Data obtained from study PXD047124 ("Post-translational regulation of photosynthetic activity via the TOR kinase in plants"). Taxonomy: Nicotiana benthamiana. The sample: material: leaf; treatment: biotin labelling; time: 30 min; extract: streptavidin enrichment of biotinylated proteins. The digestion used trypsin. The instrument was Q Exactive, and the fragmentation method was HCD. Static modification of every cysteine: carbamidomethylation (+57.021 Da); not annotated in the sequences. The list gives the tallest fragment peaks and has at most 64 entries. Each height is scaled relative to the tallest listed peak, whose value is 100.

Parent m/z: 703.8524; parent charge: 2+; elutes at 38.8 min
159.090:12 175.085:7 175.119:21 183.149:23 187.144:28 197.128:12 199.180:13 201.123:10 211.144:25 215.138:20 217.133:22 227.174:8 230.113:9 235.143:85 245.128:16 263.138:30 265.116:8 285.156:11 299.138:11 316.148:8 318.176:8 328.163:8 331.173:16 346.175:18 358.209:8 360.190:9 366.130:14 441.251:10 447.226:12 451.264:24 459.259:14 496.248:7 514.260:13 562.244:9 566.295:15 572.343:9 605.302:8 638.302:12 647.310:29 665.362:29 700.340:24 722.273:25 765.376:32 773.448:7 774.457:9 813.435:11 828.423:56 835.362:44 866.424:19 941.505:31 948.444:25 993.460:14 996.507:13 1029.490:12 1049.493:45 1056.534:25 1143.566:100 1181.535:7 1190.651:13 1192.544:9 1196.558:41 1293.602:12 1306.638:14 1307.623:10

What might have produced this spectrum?
LPFTLLCDEGNK (high, 99%)

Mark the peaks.
a(2) 183.149 | b(2) 211.144 | y(3) 318.176 | internal PFT-18 328.163 | internal PFT 346.175 | b(3) 358.209 | b(4)-18 441.251 | b(4) 459.259 | y(5) 562.244 | b(5) 572.343 | y(11)-18^2 638.302 | y(11)^2 647.310 | y(6) 722.273 | y(7) 835.362 | y(8) 948.444 | y(9) 1049.493 | y(10) 1196.558 | y(11) 1293.602

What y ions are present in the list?
y3, y5, y6, y7, y8, y9, y10 and y11.

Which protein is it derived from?
Peroxiredoxin Q, chloroplastic (LOC104245291, A0A1U7YB58, Nicotiana sylvestris), residues 152 to 163; it is shared, with other genes numbering 2.

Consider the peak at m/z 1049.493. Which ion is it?
m/z 1049.493 = y(9); the last 9 residues (TLLCDEGNK), charge 1+.